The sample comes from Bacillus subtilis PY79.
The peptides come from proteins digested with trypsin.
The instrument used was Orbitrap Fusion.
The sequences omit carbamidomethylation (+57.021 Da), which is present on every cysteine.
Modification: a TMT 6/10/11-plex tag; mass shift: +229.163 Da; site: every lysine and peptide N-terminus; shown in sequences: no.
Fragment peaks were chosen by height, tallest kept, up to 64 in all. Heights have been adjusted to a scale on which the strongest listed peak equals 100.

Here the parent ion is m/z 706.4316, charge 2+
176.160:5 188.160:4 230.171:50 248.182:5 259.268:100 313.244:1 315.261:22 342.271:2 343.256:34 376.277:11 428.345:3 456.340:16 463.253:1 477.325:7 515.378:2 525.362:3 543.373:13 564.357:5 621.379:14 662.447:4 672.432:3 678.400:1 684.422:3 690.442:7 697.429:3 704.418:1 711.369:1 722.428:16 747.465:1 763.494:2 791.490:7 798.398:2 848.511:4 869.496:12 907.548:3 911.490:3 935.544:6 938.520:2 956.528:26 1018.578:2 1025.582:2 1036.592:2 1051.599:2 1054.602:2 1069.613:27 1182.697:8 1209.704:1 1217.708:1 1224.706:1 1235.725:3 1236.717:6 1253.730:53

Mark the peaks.
376.28: y1 +K; 477.33: y2 +T; 564.36: y3 +S; 621.38: y4 +G; 722.43: y5 +T; 869.50: y6 +F; 956.53: y7 +S; 1069.61: y8 +I; 343.26: b1 +I; 456.34: b2 +I; 543.37: b3 +S; 690.44: b4 +F; 791.49: b5 +T; 848.51: b6 +G; 935.54: b7 +S; 1036.59: b8 +T; 704.42: y5-H2O; 938.52: y7-H2O; 1051.60: y8-H2O; 525.36: b3-H2O; 672.43: b4-H2O; 1018.58: b8-H2O; 315.26: a1; 428.35: a2; 515.38: a3; 662.45: a4; 763.49: a5; 907.55: a7; 697.43: parent-H2O(2+); 230.17: cleaved tag

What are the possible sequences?
IISFTGSTK
Estimated confidence: near certain
Close rivals: -

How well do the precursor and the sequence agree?
Calculated m/z: 706.4317; error: -0.1 ppm.

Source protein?
Benzaldehyde dehydrogenase YfmT (yfmT, O06478), residues 226 to 234.